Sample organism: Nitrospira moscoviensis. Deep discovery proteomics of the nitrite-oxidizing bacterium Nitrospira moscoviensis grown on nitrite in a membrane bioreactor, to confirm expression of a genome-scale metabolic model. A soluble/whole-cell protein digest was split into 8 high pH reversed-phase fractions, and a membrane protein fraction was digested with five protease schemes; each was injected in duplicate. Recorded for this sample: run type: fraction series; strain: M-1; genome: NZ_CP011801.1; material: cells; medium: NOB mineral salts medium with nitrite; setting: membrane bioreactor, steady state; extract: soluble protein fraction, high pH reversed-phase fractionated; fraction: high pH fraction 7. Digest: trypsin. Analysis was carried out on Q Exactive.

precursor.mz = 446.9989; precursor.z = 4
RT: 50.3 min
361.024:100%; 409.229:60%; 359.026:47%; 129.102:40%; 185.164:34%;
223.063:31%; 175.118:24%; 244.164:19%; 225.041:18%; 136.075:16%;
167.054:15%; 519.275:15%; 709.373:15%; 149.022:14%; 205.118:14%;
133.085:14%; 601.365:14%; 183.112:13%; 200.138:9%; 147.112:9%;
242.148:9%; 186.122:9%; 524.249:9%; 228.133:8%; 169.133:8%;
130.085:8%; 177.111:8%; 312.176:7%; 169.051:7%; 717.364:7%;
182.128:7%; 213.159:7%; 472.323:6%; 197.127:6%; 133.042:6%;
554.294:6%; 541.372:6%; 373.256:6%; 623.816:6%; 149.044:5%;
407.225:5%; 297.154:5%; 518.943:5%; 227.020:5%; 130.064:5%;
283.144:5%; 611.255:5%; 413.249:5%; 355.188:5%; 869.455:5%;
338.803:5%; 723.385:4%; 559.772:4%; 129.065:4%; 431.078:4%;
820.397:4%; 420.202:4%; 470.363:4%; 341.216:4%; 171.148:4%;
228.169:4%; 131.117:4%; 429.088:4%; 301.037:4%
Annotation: 175.12 = y1, 185.16 = a2, 205.12 = y3(2+), 213.16 = b2, 312.18 = y2, 341.22 = b3, 355.19 = y6(2+), 409.23 = y3, 524.25 = y4, 559.77 = y9(2+), 623.82 = y10(2+), 709.37 = y6
Best hit: VIQVVKDFFGKDPHR
Estimated probability: 0.99
Calculated mass: 1783.9733 Da
Share of listed intensity explained: 25%
Backbone bonds with an ion: 9 of 14
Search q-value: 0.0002
Observed mass: 1783.966 Da